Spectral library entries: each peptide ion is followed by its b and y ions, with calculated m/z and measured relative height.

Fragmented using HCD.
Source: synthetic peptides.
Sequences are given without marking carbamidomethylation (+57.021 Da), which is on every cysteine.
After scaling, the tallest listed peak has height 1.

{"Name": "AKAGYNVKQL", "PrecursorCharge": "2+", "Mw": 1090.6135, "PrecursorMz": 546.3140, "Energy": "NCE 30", "peaks": [[132.102, 0.110, "y1"], [200.139, 0.940, "b2"], [260.160, 0.440, "y2"], [271.176, 0.200, "b3"], [388.255, 0.510, "y3"], [416.737, 0.040, "b8(2+)"], [480.767, 0.590, "b9(2+)"], [487.324, 0.130, "y4"], [491.261, 0.120, "b5"], [510.795, 0.320, "y9(2+)"], [601.367, 0.120, "y5"], [605.304, 0.080, "b6"], [704.373, 0.540, "b7"], [764.430, 0.080, "y6"], [821.452, 0.330, "y7"], [832.468, 0.830, "b8"], [892.489, 1.000, "y8"], [960.526, 0.040, "b9"]]}

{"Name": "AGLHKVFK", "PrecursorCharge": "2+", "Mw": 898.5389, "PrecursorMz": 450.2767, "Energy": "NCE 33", "peaks": [[129.066, 0.100, "b2"], [147.113, 1.000, "y1"], [242.150, 0.040, "b3"], [294.181, 0.630, "y2"], [303.690, 0.030, "b6(2+)"], [329.705, 0.610, "y5(2+)"], [379.209, 0.350, "b4"], [386.247, 0.190, "y6(2+)"], [393.250, 0.320, "y3"], [414.758, 0.370, "y7(2+)"], [507.304, 0.430, "b5"], [521.345, 0.460, "y4"], [606.372, 0.500, "b6"], [658.404, 0.560, "y5"], [753.441, 0.220, "b7"], [828.509, 0.080, "y7"]]}

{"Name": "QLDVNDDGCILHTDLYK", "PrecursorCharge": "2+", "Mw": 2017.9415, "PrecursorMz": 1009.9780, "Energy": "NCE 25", "peaks": [[147.113, 0.310, "y1"], [242.150, 0.370, "b2"], [310.176, 0.590, "y2"], [357.177, 0.460, "b3"], [423.260, 0.490, "y3"], [456.245, 0.390, "b4"], [538.287, 0.470, "y4"], [570.288, 0.090, "b5"], [610.311, 0.120, "y10(2+)"], [639.335, 0.720, "y5"], [667.824, 0.160, "y11(2+)"], [685.315, 0.140, "b6"], [776.394, 1.000, "y6"], [782.359, 0.290, "y13(2+)"], [798.852, 0.050, "b14(2+)"], [800.342, 0.240, "b7"], [831.893, 0.460, "y14(2+)"], [855.394, 0.090, "b15(2+)"], [857.364, 0.070, "b8"], [889.407, 0.700, "y15(2+)"], [889.478, 0.520, "y7"], [936.925, 0.210, "b16(2+)"], [945.949, 0.180, "y16(2+)"], [1002.562, 0.200, "y8"], [1130.478, 0.100, "b10"], [1162.593, 0.100, "y9"], [1219.614, 0.710, "y10"], [1243.562, 0.120, "b11"], [1334.641, 0.510, "y11"], [1380.621, 0.160, "b12"], [1449.668, 0.350, "y12"], [1481.669, 0.050, "b13"], [1563.711, 0.660, "y13"], [1596.696, 0.200, "b14"], [1662.779, 0.130, "y14"], [1709.780, 0.070, "b15"], [1777.806, 0.260, "y15"]]}

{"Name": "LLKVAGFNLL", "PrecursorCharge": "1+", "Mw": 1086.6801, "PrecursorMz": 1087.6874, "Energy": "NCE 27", "peaks": [[227.175, 0.020, "b2"], [355.270, 0.100, "b3"], [454.339, 0.290, "b4"], [525.376, 0.480, "b5"], [582.397, 0.180, "b6"], [634.356, 0.230, "y6"], [729.466, 0.520, "b7"], [733.424, 0.170, "y7"], [843.509, 0.420, "b8"], [861.519, 0.320, "y8"], [956.593, 1.000, "b9"], [974.603, 0.080, "y9"]]}

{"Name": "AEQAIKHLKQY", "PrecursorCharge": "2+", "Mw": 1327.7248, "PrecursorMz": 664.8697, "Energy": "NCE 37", "peaks": [[182.081, 0.200, "y1"], [201.087, 0.620, "b2"], [310.140, 0.360, "y2"], [329.146, 1.000, "b3"], [400.183, 0.800, "b4"], [438.235, 0.370, "y3"], [465.282, 0.100, "y7(2+)"], [510.303, 0.070, "b9(2+)"], [513.267, 0.140, "b5"], [551.319, 0.080, "y4"], [574.333, 0.090, "b10(2+)"], [688.378, 0.390, "y5"], [778.421, 0.080, "b7"], [816.473, 0.290, "y6"], [891.505, 0.290, "b8"], [929.557, 0.210, "y7"], [1000.594, 0.200, "y8"]]}

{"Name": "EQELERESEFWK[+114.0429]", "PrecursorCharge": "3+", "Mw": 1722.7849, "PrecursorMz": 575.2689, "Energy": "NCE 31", "peaks": [[224.121, 0.020, "y2(2+)"], [258.108, 0.090, "b2"], [261.156, 1.000, "y1"], [297.655, 0.040, "y3(2+)"], [387.151, 0.020, "b3"], [447.235, 0.510, "y2"], [548.265, 0.060, "y7(2+)"], [565.752, 0.020, "b9(2+)"], [594.303, 0.160, "y3"], [612.786, 0.190, "y8(2+)"], [669.328, 0.120, "y9(2+)"], [723.346, 0.040, "y4"], [732.326, 0.050, "b11(2+)"], [733.849, 0.120, "y10(2+)"], [810.378, 0.020, "y5"], [1001.453, 0.010, "b8"], [1130.496, 0.050, "b9"], [1224.564, 0.020, "y8"], [1277.564, 0.070, "b10"]]}

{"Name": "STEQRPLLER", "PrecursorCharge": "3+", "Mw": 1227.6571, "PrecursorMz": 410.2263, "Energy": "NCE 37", "peaks": [[175.119, 0.770, "y1"], [189.087, 0.130, "b2"], [304.162, 0.160, "y2"], [314.195, 0.110, "y5(2+)"], [392.245, 0.100, "y6(2+)"], [417.246, 0.270, "y3"], [456.275, 0.530, "y7(2+)"], [520.796, 0.450, "y8(2+)"], [530.330, 0.150, "y4"], [571.320, 0.150, "y9(2+)"], [602.289, 0.010, "b5"], [627.382, 1.000, "y5"]]}

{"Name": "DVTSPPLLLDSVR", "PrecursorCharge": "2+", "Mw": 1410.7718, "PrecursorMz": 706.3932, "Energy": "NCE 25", "peaks": [[215.103, 0.110, "b2"], [316.150, 0.060, "b3"], [361.219, 0.020, "y3"], [403.182, 0.030, "b4"], [456.779, 0.020, "y8(2+)"], [476.246, 0.020, "y4"], [505.306, 1.000, "y9(2+)"], [548.822, 0.070, "y10(2+)"], [589.330, 0.030, "y5"], [599.346, 0.030, "y11(2+)"], [702.414, 0.020, "y6"], [912.551, 0.100, "y8"], [1009.604, 0.390, "y9"], [1096.636, 0.100, "y10"], [1197.684, 0.070, "y11"]]}